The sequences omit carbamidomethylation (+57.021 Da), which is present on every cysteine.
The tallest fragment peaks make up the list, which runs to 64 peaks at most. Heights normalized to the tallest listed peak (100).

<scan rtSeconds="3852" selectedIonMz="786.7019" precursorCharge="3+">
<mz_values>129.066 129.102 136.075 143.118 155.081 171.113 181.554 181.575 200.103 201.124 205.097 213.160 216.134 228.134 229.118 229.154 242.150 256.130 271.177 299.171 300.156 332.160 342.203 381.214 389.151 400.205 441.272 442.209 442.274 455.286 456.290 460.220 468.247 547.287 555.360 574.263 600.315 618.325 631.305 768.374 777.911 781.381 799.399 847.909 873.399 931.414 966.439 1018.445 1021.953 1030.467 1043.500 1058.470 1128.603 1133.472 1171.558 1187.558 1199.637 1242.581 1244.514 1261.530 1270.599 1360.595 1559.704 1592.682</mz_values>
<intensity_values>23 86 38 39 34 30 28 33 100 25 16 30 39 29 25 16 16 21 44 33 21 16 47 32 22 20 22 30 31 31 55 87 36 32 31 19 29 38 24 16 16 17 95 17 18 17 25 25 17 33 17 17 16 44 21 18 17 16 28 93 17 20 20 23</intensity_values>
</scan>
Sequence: AGAVQDCERAICIDPAYSKAY
P(correct): 99%
Theoretical neutral mass: 2357.0780 Da | Cleavages seen: 10 of 20 | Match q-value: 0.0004 | Order not shown by the fragments: A1-G2, D6-A10, C12-D14, P15-A16, K19-Y21
Fragment ions: [(129.066, "b2"), (136.075, "imm(Y)"), (200.103, "b3"), (228.134, "internal GAV"), (271.177, "a4"), (299.171, "b4"), (332.160, "internal PAY"), (381.214, "y3"), (389.151, "internal CID"), (400.205, "y7++"), (468.247, "y4"), (547.287, "internal PAYSK"), (618.325, "internal PAYSKA"), (631.305, "y5"), (781.381, "y7-H2O"), (799.399, "y7"), (966.439, "y16++"), (1021.953, "y17-NH3++"), (1030.467, "y17++"), (1058.470, "b10"), (1171.558, "b11"), (1187.558, "y10"), (1559.704, "b14")]

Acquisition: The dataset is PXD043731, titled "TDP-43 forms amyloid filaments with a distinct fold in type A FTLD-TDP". This one is from Homo sapiens. Enzymatic digestion was performed using chymotrypsin. Mass spectrometer Orbitrap Eclipse, fragmentation HCD.